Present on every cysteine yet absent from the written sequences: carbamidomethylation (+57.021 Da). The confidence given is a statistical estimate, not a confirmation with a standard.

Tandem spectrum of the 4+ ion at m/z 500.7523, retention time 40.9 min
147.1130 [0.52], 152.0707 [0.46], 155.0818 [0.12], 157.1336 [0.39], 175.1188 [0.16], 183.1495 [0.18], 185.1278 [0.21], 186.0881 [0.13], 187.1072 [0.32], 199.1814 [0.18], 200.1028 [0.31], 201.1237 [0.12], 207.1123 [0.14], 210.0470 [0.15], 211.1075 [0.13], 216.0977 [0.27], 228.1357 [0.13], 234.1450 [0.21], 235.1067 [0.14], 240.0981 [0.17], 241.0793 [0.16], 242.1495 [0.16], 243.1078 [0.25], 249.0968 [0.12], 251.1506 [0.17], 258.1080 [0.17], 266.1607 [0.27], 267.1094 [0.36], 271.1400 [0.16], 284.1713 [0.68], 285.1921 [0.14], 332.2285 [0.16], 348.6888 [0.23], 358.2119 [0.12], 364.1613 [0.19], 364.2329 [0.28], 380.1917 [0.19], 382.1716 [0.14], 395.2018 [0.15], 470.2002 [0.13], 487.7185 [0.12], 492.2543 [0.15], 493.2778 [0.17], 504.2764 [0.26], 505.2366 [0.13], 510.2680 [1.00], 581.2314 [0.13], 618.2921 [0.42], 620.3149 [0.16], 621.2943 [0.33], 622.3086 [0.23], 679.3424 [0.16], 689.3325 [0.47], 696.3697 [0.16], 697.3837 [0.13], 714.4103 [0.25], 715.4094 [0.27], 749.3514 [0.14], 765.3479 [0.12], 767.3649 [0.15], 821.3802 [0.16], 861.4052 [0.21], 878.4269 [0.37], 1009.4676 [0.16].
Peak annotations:
147.1130  y(1)
284.1713  y(2)
207.1123  y(3)²⁺
510.2680  y(4)
767.3649  y(6)
1009.4676  y(8)
505.2366  y(8)²⁺
364.2329  b(3)
493.2778  b(4)
622.3086  b(5)
679.3424  b(6)
878.4269  b(8)
266.1607  y(2)-H2O
395.2018  y(3)-H2O
492.2543  y(4)-H2O
620.3149  y(5)-H2O
621.2943  y(5)-NH3
749.3514  y(6)-H2O
861.4052  b(8)-NH3
199.1814  a(2)
364.1613  internal PEH
380.1917  internal LHE
Best match: LLHEEGQALNQEQPEHK
Confidence: 99%
PTMs: none; Calculated monoisotopic mass: 1998.9759 Da; Mass error: +2.1 ppm; Bonds covered: 11 of 16; From protein: Spectrin beta chain (sma-1, G5EFW3); Protein positions: 2677-2693; Measured neutral mass: 1998.980 Da; Residues the ladder does not order: L1-H3, Q7-A8, N10-Q11, E12-Q13

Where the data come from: Organisms in this study: Caenorhabditis elegans and Homo sapiens. Enzyme used for proteolysis: trypsin. Instrument used: Q Exactive HF. Fragmentation used: HCD.